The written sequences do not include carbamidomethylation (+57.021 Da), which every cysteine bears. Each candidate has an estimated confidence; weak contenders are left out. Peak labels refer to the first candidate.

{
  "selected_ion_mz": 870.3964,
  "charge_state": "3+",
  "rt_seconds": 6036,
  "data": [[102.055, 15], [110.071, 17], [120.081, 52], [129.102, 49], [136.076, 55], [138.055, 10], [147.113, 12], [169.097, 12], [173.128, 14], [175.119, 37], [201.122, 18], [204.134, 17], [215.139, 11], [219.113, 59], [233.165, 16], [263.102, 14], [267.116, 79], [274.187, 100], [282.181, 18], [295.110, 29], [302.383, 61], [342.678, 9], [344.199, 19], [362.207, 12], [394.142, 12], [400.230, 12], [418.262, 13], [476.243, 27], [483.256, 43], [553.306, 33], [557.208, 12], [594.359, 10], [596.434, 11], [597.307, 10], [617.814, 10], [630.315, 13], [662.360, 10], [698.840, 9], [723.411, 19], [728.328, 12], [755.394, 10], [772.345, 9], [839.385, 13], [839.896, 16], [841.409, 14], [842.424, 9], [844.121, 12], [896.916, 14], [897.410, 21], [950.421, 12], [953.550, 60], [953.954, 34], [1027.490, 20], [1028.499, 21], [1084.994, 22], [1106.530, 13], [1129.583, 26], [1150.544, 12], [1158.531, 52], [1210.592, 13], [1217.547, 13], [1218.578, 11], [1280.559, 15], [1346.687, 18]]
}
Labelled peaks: y1 +R (175.119), y2 +V (274.187), y4 +SD (476.243), y6 +HD (728.328), y7 +I (841.409), y9 +HQ (1106.530), y10^2 +K (617.814), y14^2 (839.385), y15^2 +D (896.916), b2 +YM (295.110), b4 +FD (557.208), a2 (267.116), internal MFD (394.142), imm(E) (102.055), imm(H) (110.071), imm(F) (120.081), imm(Y) (136.076), y14^2 M+1 (839.896), y7 M+1 (842.424), y15^2 M+1 (897.410)
Sequences that fit:
  YMFDFLDEQADKHQIHDSDVR, very high
Share of listed intensity explained: 38%; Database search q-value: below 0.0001

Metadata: Species listed for the study: Mus musculus and Rattus norvegicus. The sample: material: brain membrane fraction; treatment: none (input membranes); method: Q Exactive HF-X, HCD top25. The digesting enzyme was trypsin. Fragmentation mode: HCD.